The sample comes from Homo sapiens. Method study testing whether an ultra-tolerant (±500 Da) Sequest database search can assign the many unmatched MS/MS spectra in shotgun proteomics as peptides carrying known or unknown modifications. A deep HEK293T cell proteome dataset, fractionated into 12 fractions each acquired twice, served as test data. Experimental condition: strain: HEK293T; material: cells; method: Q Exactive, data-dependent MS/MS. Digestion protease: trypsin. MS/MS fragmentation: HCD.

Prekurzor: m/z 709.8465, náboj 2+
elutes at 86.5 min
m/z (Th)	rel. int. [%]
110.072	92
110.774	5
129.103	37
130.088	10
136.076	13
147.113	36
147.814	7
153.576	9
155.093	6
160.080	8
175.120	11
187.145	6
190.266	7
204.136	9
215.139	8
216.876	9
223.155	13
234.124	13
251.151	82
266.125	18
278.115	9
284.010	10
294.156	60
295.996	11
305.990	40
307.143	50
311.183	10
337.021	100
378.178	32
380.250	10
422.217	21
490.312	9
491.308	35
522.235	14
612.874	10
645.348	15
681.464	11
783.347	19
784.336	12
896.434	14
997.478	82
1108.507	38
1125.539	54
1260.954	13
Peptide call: [Carbamyl]-LHQTIYNQAC[Carbamidomethyl]K - 0.99
PTMs: carbamylation on the N-terminus and carbamidomethylation on C10
Formula: C60H95N19O19S
Theoretical neutral mass: 1417.6772 Da
Precursor error: +0.9 ppm
Intensity explained: 56%
Bonds covered: 7 of 10
Protein's organism: Homo sapiens
Observed mass: 1417.678 Da
Order taken from the database: L1-H2, Y6-Q8
Annotated peaks: 110.072 (imm. H), 129.103 (a1), 130.088 (y1-NH3), 136.076 (imm. Y), 147.113 (y1), 187.145 (int. TI-CO), 215.139 (int. TI), 266.125 (int. HQ), 278.115 (int. YN), 294.156 (b2), 307.143 (y2), 378.178 (y3), 422.217 (b3), 783.347 (y6), 896.434 (y7), 997.478 (y8), 1108.507 (y9-NH3), 1125.539 (y9)